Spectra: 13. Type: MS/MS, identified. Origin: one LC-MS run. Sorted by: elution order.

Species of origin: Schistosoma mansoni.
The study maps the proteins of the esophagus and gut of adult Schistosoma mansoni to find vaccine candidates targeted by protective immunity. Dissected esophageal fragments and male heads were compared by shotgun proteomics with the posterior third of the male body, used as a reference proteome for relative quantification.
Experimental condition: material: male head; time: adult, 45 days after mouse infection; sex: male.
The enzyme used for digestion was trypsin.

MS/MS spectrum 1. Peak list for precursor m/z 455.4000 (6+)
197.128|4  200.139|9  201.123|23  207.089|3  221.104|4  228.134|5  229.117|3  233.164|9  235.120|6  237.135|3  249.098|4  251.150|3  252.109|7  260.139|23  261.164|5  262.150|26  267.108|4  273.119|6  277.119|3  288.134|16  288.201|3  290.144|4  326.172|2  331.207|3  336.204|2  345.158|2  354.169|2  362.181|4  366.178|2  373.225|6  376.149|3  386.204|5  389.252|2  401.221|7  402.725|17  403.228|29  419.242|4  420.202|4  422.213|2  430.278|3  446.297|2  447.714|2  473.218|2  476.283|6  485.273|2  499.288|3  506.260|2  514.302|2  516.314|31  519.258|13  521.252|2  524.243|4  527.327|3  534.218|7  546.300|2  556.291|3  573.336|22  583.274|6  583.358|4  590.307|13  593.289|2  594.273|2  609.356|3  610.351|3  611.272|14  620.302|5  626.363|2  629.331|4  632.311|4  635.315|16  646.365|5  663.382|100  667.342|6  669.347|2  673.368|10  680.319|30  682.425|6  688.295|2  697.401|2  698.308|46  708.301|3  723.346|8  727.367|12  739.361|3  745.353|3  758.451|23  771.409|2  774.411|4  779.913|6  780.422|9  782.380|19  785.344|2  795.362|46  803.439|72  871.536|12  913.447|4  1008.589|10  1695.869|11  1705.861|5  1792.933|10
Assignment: GVAMNPVEHPHGGGNHQHIGKPSTIR 0.90
PTMs: none
Formula: C116H183N41O34S
Mass error: -0.3 ppm
Share of listed intensity explained: 14%
Bonds covered: 13 of 25
Protein: Large ribosomal subunit protein uL2 (G4LY29)
Residues: 201-226
Taxon: Schistosoma mansoni
Fragment assignments: 288.201 y2 | 389.252 y3 | 476.283 y4 | 573.336 y5 | 758.451 y7 | 871.536 y8 | 1008.589 y9 | 779.913 y15^2 | 1695.869 y16 | 1792.933 y17 | 228.134 b3 | 473.218 b5 | 669.347 b7 | 771.409 y15-17^2 | 200.139 a3 | 780.422 y15^2+i

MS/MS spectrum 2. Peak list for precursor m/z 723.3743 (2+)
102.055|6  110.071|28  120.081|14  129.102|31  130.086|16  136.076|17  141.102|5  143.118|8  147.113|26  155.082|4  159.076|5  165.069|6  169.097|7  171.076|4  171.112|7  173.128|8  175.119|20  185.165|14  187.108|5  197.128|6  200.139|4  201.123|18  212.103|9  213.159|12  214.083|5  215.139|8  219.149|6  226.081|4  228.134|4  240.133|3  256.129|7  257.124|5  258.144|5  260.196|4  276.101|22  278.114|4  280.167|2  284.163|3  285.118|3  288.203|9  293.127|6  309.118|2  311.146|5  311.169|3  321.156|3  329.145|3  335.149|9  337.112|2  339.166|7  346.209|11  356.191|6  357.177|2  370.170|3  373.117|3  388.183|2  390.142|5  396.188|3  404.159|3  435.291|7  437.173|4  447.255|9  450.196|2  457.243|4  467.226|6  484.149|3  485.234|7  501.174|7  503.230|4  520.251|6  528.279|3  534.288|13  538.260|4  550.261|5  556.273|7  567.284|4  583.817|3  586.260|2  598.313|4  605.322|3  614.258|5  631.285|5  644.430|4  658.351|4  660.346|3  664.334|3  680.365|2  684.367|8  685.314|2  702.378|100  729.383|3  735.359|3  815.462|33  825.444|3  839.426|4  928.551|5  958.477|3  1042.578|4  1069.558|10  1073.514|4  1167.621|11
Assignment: GAM(+15.99)QNIIPASTGAAK 0.99
PTMs: oxidation on M3
Formula: C60H104N18O21S
Mass error: -0.3 ppm
Share of listed intensity explained: 47%
Bonds covered: 10 of 14
Fragment assignments: 147.113 y1 | 346.209 y4 | 447.255 y5 | 534.288 y6 | 605.322 y7 | 702.378 y8 | 815.462 y9 | 928.551 y10 | 1042.578 y11 | 276.101 b3 | 404.159 b4 | 631.285 b6 | 129.102 y1-18 | 130.086 y1-17 | 200.139 y2-18 | 201.123 y2-17 | 684.367 y8-18 | 212.103 b3-64 | 501.174 b5-17 | 567.284 b6-64 | 614.258 b6-17 | 256.129 internal PAS | 356.191 internal QNI | 357.177 internal PAST | 390.142 internal M(+15.99)QN | 485.234 internal PASTGA | 503.230 internal M(+15.99)QNI

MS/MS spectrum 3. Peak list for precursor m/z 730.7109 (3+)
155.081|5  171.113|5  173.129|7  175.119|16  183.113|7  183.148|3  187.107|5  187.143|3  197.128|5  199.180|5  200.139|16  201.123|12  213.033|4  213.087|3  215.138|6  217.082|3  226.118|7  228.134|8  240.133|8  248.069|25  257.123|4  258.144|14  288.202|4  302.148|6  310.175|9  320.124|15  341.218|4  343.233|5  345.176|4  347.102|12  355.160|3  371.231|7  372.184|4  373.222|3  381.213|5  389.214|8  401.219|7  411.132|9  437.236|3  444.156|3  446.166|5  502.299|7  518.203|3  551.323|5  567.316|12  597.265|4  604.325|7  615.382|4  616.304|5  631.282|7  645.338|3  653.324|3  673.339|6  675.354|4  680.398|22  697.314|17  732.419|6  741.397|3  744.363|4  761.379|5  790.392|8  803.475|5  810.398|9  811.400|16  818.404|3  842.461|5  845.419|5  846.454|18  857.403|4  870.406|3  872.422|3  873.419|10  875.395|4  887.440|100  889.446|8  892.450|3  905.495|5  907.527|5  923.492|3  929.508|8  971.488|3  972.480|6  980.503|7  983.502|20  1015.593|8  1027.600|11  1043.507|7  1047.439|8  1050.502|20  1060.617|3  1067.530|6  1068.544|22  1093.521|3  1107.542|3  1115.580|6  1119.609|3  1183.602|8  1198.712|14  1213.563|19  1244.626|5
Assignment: KVC(+57.02)GEVSDGDKPGFVIINQK 0.90
PTMs: carbamidomethylation on C3
Formula: C95H156N26O31S
Mass error: -1.9 ppm
Share of listed intensity explained: 8%
Bonds covered: 7 of 19
Protein: Putative chaperonin containing t-complex protein 1, zeta subunit, tcpz (G4V5L4)
Residues: 283-302
Taxon: Schistosoma mansoni
Fragment assignments: 389.214 y3 | 502.299 y4 | 615.382 y5 | 1015.593 y9 | 673.339 b6 | 875.395 b8 | 1047.439 b10 | 258.144 y2-17 | 372.184 y3-17 | 892.450 b17-18^2 | 645.338 a6
Likely interfering peptide: SC(+57.02)YYPGEC(+57.02)VVAR, charge 2, m/z 730.82; its peaks: 175.119 y1 | 248.069 b2 | 411.132 b3 | 604.325 y5 | 790.392 y7 | 887.440 y8 | 1050.502 y9 | 1213.563 y10

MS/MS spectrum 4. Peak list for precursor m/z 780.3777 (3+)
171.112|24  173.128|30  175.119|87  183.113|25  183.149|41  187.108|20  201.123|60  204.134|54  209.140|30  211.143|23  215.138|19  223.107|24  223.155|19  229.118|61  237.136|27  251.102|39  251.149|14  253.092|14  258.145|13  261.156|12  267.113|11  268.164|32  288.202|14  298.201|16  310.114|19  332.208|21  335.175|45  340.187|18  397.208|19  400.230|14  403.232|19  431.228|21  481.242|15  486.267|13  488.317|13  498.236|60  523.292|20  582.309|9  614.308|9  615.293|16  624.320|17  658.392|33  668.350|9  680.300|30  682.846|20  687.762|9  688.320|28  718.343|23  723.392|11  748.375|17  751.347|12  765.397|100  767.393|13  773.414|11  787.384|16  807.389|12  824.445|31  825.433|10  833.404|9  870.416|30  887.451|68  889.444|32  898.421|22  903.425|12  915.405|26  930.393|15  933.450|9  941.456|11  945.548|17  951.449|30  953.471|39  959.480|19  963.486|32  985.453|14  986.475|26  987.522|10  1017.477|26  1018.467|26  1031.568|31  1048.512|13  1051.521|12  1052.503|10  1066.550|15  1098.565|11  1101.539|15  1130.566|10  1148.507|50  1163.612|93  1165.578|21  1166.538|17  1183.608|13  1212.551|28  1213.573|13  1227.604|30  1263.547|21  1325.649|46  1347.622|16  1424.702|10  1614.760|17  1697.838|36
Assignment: IDYSYTERPHNPTPGIYMGK 0.90
PTMs: none
Formula: C105H155N27O32S
Mass error: +2.6 ppm
Share of listed intensity explained: 23%
Bonds covered: 8 of 19
Protein: Transformer-2-related (G4VMJ2)
Residues: 192-211
Taxon: Schistosoma mansoni
Fragment assignments: 204.134 y2 | 335.175 y3 | 498.236 y4 | 668.350 y6 | 765.397 y7 | 963.486 y9 | 1697.838 y15 | 229.118 b2 | 187.108 y2-17 | 748.375 y7-17 | 680.300 b11-17^2 | 201.123 a2 | 268.164 internal PGI
Likely interfering peptide: GLYPLETVQTM(+15.99)HR, charge 2, m/z 780.89; its peaks: 171.112 b2 | 175.119 y1 | 431.228 b4 | 688.320 y5 | 787.384 y6 | 1017.477 y8 | 1130.566 y9

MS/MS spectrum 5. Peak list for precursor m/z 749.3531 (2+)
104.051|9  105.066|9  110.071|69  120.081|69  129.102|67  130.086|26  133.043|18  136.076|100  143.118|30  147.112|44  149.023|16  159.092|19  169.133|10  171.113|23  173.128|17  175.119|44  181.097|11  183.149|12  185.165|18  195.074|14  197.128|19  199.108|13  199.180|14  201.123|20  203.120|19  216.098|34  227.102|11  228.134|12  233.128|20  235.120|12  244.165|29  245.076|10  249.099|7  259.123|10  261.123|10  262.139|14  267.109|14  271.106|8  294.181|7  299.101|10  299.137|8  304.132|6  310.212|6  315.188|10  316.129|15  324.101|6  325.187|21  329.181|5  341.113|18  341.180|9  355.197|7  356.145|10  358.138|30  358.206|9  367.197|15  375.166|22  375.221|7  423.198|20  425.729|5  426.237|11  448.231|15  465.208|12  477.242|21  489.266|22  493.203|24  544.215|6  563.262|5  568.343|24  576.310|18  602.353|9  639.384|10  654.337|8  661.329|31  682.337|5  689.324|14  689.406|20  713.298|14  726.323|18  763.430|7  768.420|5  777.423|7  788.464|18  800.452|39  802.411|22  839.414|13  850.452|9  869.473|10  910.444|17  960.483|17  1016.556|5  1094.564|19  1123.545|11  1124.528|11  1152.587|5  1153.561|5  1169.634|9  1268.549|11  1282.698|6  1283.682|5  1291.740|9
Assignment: NPYYC(+57.02)PTINLDK 0.99
PTMs: carbamidomethylation on C5
Formula: C67H100N16O21S
Mass error: -3.5 ppm
Share of listed intensity explained: 27%
Bonds covered: 8 of 11
Protein: Large ribosomal subunit protein uL15 (A0A5K4F6K1)
Residues: 67-78
Taxon: Schistosoma mansoni
Fragment assignments: 147.112 y1 | 262.139 y2 | 375.221 y3 | 489.266 y4 | 602.353 y5 | 800.452 y7 | 960.483 y8 | 1123.545 y9 | 375.166 b3 | 129.102 y1-18 | 130.086 y1-17 | 195.074 b2-17 | 358.138 b3-17 | 329.181 internal TIN | 426.237 internal PTIN | 133.043 Imm-C(cam) | 136.076 Imm-Y

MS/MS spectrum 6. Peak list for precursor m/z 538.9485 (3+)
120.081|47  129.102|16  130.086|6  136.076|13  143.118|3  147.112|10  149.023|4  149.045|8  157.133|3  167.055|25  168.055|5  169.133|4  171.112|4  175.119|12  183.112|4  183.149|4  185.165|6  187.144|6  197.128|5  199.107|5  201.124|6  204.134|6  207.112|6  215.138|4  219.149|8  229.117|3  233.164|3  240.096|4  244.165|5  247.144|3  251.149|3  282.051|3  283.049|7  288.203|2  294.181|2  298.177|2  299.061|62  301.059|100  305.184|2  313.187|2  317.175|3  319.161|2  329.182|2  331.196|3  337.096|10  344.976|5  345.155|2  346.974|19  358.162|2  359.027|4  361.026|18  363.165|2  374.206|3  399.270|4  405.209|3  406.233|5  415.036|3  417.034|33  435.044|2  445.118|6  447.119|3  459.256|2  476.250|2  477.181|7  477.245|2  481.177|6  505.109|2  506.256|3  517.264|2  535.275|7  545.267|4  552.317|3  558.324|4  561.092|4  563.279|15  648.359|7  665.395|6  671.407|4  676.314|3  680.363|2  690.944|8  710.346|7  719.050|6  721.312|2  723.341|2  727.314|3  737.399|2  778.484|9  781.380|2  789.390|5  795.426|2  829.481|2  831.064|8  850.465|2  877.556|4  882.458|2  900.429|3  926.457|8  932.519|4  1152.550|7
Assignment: LAQSYGISFIETSAK 0.99
PTMs: none
Formula: C73H115N17O24
Mass error: -4.0 ppm
Share of listed intensity explained: 21%
Bonds covered: 9 of 14
Protein: Ras-related protein Rab-13 (G4LXZ3)
Residues: 145-159
Taxon: Schistosoma mansoni
Fragment assignments: 147.112 y1 | 305.184 y3 | 406.233 y4 | 535.275 y5 | 648.359 y6 | 795.426 y7 | 882.458 y8 | 313.187 b3 | 563.279 b5 | 129.102 y1-18 | 130.086 y1-17 | 201.124 y2-17 | 517.264 y5-18 | 545.267 b5-18 | 157.133 a2 | 120.081 Imm-F | 136.076 Imm-Y
Likely interfering peptide: FSQIVEEAFGTTER, charge 3, m/z 538.60; its peaks: 175.119 y1 | 363.165 b3 | 405.209 y3 | 476.250 b4 | 506.256 y4 | 710.346 y6 | 781.380 y7

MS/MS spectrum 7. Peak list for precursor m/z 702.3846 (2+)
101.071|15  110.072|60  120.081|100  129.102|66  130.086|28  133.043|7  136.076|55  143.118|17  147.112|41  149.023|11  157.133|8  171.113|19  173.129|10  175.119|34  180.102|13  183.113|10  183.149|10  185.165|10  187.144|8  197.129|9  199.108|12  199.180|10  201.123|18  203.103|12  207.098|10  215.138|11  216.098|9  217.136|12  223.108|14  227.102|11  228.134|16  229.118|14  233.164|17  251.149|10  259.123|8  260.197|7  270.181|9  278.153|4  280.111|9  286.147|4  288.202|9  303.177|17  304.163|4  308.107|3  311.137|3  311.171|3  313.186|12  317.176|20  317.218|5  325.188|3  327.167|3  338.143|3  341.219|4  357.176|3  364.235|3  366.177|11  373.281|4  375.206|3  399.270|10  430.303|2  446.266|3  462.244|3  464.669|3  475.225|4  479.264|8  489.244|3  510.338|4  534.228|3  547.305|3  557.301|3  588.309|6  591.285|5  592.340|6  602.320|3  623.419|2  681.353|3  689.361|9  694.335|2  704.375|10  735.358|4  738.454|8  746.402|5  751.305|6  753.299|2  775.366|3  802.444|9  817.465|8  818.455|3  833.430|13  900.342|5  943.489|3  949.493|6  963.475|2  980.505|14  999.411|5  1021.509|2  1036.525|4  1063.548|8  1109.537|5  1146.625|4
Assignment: GVAINFVTLADQR 0.99
PTMs: none
Formula: C62H102N18O19
Mass error: -1.6 ppm
Share of listed intensity explained: 26%
Bonds covered: 8 of 12
Protein: RNA helicase (A0A3Q0KS67)
Residues: 353-365
Taxon: Schistosoma mansoni
Fragment assignments: 175.119 y1 | 303.177 y2 | 489.244 y4 | 949.493 y8 | 1063.548 y9 | 228.134 b3 | 341.219 b4 | 602.320 b6 | 802.444 b8 | 286.147 y2-17 | 129.102 a2 | 101.071 Imm-Q | 120.081 Imm-F

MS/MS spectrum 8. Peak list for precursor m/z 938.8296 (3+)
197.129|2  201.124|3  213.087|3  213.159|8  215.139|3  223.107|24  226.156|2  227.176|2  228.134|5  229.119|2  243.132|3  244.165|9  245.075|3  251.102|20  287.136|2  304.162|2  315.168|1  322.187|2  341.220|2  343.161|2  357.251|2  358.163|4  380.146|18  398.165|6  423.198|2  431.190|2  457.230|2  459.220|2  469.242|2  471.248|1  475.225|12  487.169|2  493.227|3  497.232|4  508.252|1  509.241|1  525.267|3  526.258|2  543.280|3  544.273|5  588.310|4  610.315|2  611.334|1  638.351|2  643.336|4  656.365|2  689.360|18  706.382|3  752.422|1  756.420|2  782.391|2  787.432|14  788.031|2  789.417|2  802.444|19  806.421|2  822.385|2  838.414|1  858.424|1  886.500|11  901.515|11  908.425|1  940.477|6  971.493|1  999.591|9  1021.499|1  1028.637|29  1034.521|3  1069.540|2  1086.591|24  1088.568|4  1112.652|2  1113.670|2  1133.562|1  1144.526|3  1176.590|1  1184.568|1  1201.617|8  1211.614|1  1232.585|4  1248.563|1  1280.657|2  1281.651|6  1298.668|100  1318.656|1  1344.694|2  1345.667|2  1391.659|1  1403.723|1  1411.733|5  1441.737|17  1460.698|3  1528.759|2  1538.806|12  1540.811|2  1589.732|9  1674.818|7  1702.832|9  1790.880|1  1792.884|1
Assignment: VLEDAGM(+15.99)KKEDIDEIILVGGSTQIPK 0.90
PTMs: oxidation on M7
Formula: C122H208N30O43S
Mass error: -2.2 ppm
Share of listed intensity explained: 17%
Bonds covered: 12 of 25
Protein: Putative heat shock protein 70 (Hsp70) (G4V910)
Residues: 341-366
Taxon: Schistosoma mansoni
Fragment assignments: 244.165 y2 | 357.251 y3 | 787.432 y8 | 886.500 y9 | 999.591 y10 | 1112.652 y11 | 213.159 b2 | 457.230 b4 | 1232.585 b11 | 1345.667 b12 | 1460.698 b13 | 1589.732 b14 | 1702.832 b15 | 226.156 y2-18 | 656.365 y6-17 | 971.493 b9-17 | 1034.521 b19-17^2 | 1674.818 a15

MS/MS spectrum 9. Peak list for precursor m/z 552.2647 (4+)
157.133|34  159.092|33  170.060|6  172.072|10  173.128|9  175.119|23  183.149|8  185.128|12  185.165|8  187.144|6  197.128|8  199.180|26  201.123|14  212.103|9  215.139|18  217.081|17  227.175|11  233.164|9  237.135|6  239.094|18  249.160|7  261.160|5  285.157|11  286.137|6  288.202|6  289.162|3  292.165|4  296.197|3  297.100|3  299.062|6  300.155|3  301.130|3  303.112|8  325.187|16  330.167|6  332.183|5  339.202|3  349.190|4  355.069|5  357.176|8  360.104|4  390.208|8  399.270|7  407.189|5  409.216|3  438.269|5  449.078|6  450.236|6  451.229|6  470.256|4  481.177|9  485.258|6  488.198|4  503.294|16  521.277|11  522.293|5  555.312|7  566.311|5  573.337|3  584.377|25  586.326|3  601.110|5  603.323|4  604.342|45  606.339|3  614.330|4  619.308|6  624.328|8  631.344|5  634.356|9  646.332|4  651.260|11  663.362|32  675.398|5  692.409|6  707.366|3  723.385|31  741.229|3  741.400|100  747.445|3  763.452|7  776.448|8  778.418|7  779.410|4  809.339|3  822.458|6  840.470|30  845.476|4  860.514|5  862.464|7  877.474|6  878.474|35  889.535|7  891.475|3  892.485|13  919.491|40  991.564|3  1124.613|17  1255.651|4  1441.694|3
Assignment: YKDEDWNMGNLVHTLTNR 0.99
PTMs: none
Formula: C95H144N28O31S
Mass error: +1.1 ppm
Share of listed intensity explained: 35%
Bonds covered: 12 of 17
Fragment assignments: 175.119 y1 | 289.162 y2 | 390.208 y3 | 503.294 y4 | 604.342 y5 | 741.400 y6 | 840.470 y7 | 1124.613 y10 | 1255.651 y11 | 292.165 b2 | 407.189 b3 | 651.260 b5 | 586.326 y5-18 | 723.385 y6-18 | 822.458 y7-18 | 285.157 internal GNL | 303.112 internal NMG | 360.104 internal DED | 488.198 internal KDED | 159.092 Imm-W

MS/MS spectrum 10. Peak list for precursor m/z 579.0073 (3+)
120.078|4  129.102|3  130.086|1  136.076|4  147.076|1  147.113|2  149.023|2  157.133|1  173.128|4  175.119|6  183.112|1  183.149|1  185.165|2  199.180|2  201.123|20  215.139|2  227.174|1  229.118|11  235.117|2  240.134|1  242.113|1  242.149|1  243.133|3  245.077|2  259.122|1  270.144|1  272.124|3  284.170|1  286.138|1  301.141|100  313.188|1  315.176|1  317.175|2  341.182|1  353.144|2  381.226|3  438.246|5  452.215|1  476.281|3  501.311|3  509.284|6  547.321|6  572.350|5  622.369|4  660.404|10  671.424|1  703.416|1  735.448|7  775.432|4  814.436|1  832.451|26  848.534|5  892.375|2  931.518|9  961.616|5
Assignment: SSIQTGTVLILLAGPHK 0.95
PTMs: none
Formula: C78H135N21O23
Mass error: -2.2 ppm
Share of listed intensity explained: 18%
Bonds covered: 10 of 16
Protein: Large ribosomal subunit protein eL6 (G4VTG3)
Residues: 89-105
Taxon: Schistosoma mansoni
Fragment assignments: 147.113 y1 | 284.170 y2 | 381.226 y3 | 438.246 y4 | 509.284 y5 | 622.369 y6 | 735.448 y7 | 848.534 y8 | 961.616 y9 | 660.404 y13^2 | 129.102 y1-18 | 130.086 y1-17 | 270.144 b3-18 | 147.076 a2

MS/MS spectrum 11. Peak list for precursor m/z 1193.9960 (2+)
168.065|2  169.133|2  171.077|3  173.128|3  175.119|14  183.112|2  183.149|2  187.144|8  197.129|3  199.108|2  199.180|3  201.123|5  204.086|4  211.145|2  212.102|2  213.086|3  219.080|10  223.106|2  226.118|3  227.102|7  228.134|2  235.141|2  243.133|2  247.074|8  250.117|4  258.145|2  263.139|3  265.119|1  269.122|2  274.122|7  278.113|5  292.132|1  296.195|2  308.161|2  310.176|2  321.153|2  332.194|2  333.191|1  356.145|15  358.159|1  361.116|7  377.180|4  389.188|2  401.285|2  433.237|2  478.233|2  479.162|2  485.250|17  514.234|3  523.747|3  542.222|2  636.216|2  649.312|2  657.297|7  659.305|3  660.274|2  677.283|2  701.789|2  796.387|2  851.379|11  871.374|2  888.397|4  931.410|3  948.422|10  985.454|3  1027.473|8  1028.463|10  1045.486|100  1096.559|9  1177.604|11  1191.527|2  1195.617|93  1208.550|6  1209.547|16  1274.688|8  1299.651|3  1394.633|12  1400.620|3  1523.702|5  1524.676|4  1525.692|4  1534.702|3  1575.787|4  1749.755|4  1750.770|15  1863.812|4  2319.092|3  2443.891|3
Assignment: DMNYNPEEWYPPGHGDFYR 0.99
PTMs: none
Formula: C109H139N27O33S
Mass error: +1.1 ppm
Share of listed intensity explained: 47%
Bonds covered: 12 of 18
Protein: UTP--glucose-1-phosphate uridylyltransferase (A0A3Q0KM39)
Residues: 213-231
Taxon: Schistosoma mansoni
Fragment assignments: 175.119 y1 | 485.250 y3 | 657.297 y5 | 851.379 y7 | 948.422 y8 | 1045.486 y9 | 1208.550 y10 | 1394.633 y11 | 1749.755 y14 | 1863.812 y15 | 247.074 b2 | 361.116 b3 | 321.153 y2-17 | 931.410 y8-17 | 1027.473 y9-18 | 1028.463 y9-17 | 514.234 y9-18^2 | 1191.527 y10-17 | 219.080 a2 | 199.108 internal PE-28 | 212.102 internal NP | 227.102 internal PE | 250.117 internal NY-28 | 278.113 internal NY | 356.145 internal PEE | 542.222 internal PEEW

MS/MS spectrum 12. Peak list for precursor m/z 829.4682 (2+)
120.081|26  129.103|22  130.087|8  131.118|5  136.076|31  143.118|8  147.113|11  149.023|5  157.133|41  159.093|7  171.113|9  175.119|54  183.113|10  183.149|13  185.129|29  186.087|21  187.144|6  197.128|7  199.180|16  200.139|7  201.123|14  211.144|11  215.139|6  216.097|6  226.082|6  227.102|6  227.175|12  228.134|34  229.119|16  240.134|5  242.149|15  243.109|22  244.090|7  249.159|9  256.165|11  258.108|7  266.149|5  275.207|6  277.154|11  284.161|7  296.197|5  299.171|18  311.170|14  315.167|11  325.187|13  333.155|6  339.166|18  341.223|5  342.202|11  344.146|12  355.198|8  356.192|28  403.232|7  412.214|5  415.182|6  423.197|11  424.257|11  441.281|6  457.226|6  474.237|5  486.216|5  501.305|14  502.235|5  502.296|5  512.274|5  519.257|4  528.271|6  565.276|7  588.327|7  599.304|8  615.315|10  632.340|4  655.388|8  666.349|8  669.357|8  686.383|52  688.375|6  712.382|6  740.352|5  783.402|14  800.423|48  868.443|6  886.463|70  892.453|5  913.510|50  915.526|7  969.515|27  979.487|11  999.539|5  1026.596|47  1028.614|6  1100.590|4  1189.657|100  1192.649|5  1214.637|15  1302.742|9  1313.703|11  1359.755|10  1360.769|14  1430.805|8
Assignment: INAGIYLLNPSVIDR 0.99
PTMs: none
Formula: C75H124N20O22
Mass error: +1.2 ppm
Share of listed intensity explained: 54%
Bonds covered: 11 of 14
Protein: mannose-1-phosphate guanylyltransferase (A0A3Q0KDS2)
Residues: 174-188
Taxon: Schistosoma mansoni
Fragment assignments: 175.119 y1 | 403.232 y3 | 502.296 y4 | 686.383 y6 | 800.423 y7 | 913.510 y8 | 1026.596 y9 | 1189.657 y10 | 1302.742 y11 | 1359.755 y12 | 1430.805 y13 | 228.134 b2 | 299.171 b3 | 356.192 b4 | 632.340 b6 | 669.357 y6-17 | 783.402 y7-17 | 339.166 b4-17 | 615.315 b6-17 | 200.139 a2 | 143.118 internal GI-28 | 171.113 internal GI | 186.087 internal NA | 199.180 internal LL-28 | 201.123 internal ID-28 | 227.175 internal LL | 229.119 internal ID | 242.149 internal AGI | 243.109 internal NAG | 249.159 internal IY-28 | 266.149 internal PSV-18 | 277.154 internal IY | 284.161 internal PSV | 325.187 internal LNP | 512.274 internal PSVID | 136.076 Imm-Y | 1360.769 y12+i

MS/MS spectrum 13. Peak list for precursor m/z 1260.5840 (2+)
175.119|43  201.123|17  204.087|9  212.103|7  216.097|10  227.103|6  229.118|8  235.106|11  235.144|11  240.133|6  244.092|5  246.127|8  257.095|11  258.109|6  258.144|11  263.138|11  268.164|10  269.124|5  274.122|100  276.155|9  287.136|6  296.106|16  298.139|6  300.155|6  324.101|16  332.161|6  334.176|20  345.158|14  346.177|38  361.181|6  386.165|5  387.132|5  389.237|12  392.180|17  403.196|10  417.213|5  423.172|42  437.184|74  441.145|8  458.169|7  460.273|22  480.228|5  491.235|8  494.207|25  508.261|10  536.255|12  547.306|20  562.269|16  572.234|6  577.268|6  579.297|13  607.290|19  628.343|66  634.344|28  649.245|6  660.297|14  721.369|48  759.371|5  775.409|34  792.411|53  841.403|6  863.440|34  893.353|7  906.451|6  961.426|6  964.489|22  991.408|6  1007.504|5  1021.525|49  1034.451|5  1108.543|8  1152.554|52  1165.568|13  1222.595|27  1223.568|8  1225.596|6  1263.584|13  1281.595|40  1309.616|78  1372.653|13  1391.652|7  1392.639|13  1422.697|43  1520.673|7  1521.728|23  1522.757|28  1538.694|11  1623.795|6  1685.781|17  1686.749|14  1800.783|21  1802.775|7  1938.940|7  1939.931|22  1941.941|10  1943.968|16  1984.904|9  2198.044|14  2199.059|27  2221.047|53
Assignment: LC(+57.02)YVALDFEQEMGTAASSSALEK 0.99
PTMs: carbamidomethylation on C2
Formula: C108H170N26O39S2
Mass error: -1.0 ppm
Share of listed intensity explained: 46%
Bonds covered: 19 of 22
Fragment assignments: 276.155 y2 | 389.237 y3 | 460.273 y4 | 547.306 y5 | 634.344 y6 | 721.369 y7 | 792.411 y8 | 863.440 y9 | 964.489 y10 | 1021.525 y11 | 1152.554 y12 | 1281.595 y13 | 1538.694 y15 | 1685.781 y16 | 1800.783 y17 | 1984.904 y19 | 274.122 b2 | 437.184 b3 | 536.255 b4 | 607.290 b5 | 258.144 y2-18 | 1263.584 y13-18 | 1391.652 y14-18 | 1392.639 y14-17 | 1520.673 y15-18 | 246.127 a2 | 508.261 a4 | 579.297 a5 | 300.155 internal ALD | 334.176 internal YVA | 423.172 internal C(+57.02)YV | 494.207 internal C(+57.02)YVA